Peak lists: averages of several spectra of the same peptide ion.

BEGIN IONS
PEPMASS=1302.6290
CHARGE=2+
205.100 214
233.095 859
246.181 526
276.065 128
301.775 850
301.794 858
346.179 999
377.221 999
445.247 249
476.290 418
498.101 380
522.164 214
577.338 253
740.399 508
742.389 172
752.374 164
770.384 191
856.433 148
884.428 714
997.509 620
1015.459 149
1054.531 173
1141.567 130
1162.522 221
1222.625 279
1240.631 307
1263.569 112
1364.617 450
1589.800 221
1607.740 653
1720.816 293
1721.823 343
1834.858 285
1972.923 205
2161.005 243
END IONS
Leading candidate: TMLVSTHNLGSVTTFC[+57.0215]DYTVMVK
Estimated probability: 99%
PTMs: carbamidomethylation on C16; Elemental formula: C113H182N28O36S3; Monoisotopic mass: 2603.2434 Da; Share of listed intensity explained: 80%; Bonds covered: 17 of 22
Peak identities:
mz,ion
246.181,y2
377.221,y3
476.290,y4
577.338,y5
740.399,y6
1015.459,y8
1162.522,y9
1263.569,y10
1364.617,y11
1607.740,y14
1720.816,y15
1834.858,y16
233.095,b2
346.179,b3
445.247,b4
770.384,b7
884.428,b8
997.509,b9
1054.531,b10
1141.567,b11
1240.631,b12
1589.800,b15
752.374,b7-H2O
1222.625,b12-H2O
205.100,a2
742.389,a7
856.433,a8
276.065,internal C[+57.0215]D
1721.823,y15 M+1

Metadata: Species of origin: Escherichia coli. These are HCD spectra.